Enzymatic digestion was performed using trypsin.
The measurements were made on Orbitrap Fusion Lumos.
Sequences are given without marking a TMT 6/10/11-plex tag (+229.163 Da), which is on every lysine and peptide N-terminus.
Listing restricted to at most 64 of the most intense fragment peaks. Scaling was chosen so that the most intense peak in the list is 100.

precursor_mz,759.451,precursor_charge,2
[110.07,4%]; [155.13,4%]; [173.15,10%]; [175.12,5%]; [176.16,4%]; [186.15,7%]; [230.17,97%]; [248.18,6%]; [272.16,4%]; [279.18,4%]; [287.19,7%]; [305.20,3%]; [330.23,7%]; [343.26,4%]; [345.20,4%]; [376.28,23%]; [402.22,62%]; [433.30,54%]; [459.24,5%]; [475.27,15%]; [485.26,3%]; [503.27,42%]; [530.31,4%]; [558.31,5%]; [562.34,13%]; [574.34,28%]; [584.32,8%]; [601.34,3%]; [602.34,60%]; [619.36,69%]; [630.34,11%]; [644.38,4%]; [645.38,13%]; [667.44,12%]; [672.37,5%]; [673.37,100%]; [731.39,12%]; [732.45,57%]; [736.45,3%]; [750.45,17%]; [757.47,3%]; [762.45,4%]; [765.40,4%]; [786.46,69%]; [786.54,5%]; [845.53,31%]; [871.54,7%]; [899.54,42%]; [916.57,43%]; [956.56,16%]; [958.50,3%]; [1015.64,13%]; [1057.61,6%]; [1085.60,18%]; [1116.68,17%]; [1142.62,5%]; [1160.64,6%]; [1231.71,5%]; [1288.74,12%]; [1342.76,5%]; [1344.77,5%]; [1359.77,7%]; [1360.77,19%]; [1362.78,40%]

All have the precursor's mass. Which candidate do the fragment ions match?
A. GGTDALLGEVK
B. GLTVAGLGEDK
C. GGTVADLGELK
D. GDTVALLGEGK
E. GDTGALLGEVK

Select D (GDTVALLGEGK).

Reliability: firm
Peak identities:
- tag ion, 230.17
- int TVA, 272.16
- b1, 287.19
- y1, 376.28
- b2, 402.22
- y2, 433.30
- a3, 475.27
- b3-H2O, 485.26
- b3, 503.27
- y3, 562.34
- a4, 574.34
- b4-H2O, 584.32
- b4, 602.34
- y4, 619.36
- a5, 645.38
- b5, 673.37
- y5, 732.45
- parent-H2O^2, 750.45
- b6, 786.46
- y6, 845.53
- a7, 871.54
- b7, 899.54
- y7, 916.57
- b8, 956.56
- y8, 1015.64
- a9, 1057.61
- b9, 1085.60
- y9, 1116.68
- b10, 1142.62
- y10, 1231.71